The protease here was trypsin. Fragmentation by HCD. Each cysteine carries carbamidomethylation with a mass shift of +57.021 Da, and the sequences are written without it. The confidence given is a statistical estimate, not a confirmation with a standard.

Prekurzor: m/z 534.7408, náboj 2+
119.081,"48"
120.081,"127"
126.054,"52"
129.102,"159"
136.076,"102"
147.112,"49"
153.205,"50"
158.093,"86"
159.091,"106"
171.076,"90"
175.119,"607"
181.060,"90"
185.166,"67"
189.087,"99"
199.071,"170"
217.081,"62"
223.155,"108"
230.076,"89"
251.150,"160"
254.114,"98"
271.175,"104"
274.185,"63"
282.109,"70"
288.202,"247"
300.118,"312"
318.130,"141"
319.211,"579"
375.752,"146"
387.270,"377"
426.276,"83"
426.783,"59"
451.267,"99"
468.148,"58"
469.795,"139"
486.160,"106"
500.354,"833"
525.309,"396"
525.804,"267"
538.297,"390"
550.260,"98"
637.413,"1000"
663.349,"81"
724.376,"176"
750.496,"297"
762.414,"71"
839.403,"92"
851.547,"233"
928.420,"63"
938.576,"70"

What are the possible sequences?
DNDWSYLR
Confidence in the match: 99%
Other possibilities: none

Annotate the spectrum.
mz,ion
136.08,imm Y
158.09,y1-NH3
159.09,imm W
175.12,y1
230.08,b2
271.18,y2-NH3
288.20,y2
451.27,y3
538.30,y4
724.38,y5
839.40,y6